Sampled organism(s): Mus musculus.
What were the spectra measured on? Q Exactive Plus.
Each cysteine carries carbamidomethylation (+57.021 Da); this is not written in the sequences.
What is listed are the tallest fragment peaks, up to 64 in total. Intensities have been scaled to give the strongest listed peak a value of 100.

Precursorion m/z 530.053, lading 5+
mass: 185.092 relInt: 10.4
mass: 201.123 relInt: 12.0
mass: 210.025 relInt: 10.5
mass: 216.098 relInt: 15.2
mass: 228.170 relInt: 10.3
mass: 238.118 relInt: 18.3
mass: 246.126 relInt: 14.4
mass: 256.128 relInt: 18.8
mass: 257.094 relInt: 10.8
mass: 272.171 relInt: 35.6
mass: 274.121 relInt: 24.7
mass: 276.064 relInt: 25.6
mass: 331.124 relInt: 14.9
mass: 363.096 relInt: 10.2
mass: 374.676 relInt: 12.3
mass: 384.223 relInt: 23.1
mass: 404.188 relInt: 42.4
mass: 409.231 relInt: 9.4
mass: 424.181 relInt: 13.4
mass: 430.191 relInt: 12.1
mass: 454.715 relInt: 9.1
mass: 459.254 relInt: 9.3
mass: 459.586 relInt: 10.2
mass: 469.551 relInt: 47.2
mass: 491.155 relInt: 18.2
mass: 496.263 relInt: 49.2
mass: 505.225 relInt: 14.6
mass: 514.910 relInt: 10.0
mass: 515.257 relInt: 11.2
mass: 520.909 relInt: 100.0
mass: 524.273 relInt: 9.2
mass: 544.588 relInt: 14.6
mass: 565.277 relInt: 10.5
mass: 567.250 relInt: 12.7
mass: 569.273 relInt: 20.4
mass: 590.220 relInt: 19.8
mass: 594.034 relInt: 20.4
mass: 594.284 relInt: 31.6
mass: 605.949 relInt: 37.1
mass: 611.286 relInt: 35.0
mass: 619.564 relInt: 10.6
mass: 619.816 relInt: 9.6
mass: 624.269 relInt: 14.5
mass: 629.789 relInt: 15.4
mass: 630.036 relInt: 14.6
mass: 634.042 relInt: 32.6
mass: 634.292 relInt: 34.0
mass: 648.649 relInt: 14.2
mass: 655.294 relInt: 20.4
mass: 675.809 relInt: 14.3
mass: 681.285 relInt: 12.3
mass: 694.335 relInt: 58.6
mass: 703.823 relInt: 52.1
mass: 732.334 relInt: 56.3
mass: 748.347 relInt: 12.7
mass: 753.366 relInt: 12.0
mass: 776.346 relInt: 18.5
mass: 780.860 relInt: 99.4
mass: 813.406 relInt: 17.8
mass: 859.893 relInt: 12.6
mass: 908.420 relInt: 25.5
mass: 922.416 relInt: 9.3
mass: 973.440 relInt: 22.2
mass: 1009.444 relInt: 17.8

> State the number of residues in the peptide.
A total of 25 residues.

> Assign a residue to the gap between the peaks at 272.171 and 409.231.
For a gap of 137.060, the match is histidine (H), with residue mass 137.059.

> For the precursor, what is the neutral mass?
Take the m/z, subtract 1.00728, multiply what remains by 5, and you get 2645.229 Da.

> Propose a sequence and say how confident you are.
LCDSQVKPSAPGPGDKSSSHDSHPR (near certain, 99%)

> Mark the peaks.
272.171 is y2 +PR, 409.231 is y3 +H, 496.263 is y4 +S, 611.286 is y5 +D, 748.347 is y6 +H, 374.676 is y6++, 922.416 is y8 +SS, 1009.444 is y9 +S, 505.225 is y9++, 569.273 is y10++ +K, 655.294 is y12++ +GD, 703.823 is y13++ +P, 469.551 is y13+++, 732.334 is y14++ +G, 780.860 is y15++ +P, 520.909 is y15+++, 544.588 is y16+++ +A, 859.893 is y17++ +S, 908.420 is y18++ +P, 605.949 is y18+++, 648.649 is y19+++ +K, 753.366 is y22+++ +SQV, 274.121 is b2 +LC, 246.126 is a2, 185.092 is internal PS, 216.098 is internal SQ, 228.170 is internal VK, 238.118 is internal PSA-H2O, 256.128 is internal PSA, 276.064 is internal CD, 331.124 is internal DSQ, 363.096 is internal CDS, 384.223 is internal KPSA, 424.181 is internal PGPGD, 430.191 is internal DSQV, 491.155 is internal CDSQ

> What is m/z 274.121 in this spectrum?
For m/z 274.121, the assignment is b2: the first 2 residues (LC), charge 1+.

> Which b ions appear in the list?
b2.

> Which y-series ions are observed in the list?
y2, y3, y4, y5, y6, y8, y9, y10, y12, y13, y14, y15, y16, y17, y18, y19 and y22.

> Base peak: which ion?
m/z 520.909 is identified as y15+++, representing the last 15 residues (PGPGDKSSSHDSHPR), charge 3+.